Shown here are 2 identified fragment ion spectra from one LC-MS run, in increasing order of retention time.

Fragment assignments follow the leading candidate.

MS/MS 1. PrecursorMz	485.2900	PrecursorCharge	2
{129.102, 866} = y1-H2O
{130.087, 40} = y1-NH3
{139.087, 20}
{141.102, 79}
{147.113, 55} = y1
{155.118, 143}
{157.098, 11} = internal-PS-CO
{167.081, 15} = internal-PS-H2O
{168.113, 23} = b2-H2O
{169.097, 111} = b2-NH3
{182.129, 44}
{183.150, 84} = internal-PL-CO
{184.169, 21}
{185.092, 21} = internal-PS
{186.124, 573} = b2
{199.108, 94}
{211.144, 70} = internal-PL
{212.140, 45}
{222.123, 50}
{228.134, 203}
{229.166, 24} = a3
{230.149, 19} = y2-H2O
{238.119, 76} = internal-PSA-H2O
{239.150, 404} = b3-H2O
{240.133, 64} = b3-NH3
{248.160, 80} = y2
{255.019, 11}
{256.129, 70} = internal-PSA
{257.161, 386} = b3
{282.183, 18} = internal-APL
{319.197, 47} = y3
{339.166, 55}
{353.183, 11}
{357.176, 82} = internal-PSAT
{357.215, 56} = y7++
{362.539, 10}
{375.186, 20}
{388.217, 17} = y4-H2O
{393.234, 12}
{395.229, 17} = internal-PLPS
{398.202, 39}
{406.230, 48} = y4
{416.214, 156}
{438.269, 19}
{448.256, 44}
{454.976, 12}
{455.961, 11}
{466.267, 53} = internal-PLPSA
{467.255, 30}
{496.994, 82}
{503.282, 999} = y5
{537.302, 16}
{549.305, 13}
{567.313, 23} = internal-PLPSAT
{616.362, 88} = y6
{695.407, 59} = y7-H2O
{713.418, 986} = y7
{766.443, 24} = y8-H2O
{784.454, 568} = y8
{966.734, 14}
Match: GKAPLPSATK
Estimated confidence: confident, 99%
Modified residues: none | Error: -0.0 ppm | Backbone bonds with an ion: 8 of 9 | Measured neutral mass: 968.565 Da

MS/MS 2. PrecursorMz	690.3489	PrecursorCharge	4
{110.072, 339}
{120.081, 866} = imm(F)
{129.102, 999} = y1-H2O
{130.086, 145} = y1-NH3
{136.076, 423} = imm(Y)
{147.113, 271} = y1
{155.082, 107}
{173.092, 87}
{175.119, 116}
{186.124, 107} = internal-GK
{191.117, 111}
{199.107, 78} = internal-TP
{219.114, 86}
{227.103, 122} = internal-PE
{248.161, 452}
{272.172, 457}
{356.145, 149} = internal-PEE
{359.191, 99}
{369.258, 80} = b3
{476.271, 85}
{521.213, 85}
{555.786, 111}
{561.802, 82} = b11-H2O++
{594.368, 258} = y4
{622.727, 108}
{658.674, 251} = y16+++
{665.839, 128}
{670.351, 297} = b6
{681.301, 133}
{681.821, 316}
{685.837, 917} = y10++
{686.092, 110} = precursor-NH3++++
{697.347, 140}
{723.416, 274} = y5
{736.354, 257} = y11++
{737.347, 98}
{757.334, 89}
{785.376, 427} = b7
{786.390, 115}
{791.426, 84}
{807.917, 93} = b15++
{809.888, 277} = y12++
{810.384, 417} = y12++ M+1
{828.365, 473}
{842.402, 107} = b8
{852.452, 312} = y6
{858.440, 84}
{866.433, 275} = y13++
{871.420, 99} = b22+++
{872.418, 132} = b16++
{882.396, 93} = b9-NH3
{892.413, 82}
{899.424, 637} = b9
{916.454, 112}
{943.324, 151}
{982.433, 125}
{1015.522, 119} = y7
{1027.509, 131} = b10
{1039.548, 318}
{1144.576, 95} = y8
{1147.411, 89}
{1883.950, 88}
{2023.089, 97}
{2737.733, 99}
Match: RIVGEDDGGKLFTPEEYEEYKRK
Estimated confidence: confident, 99%
Modified residues: none | Error: +2.0 ppm | Backbone bonds with an ion: 15 of 22 | Measured neutral mass: 2757.366 Da

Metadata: The analysed material came from Homo sapiens. Protein cleavage by trypsin. Acquired with HCD fragmentation.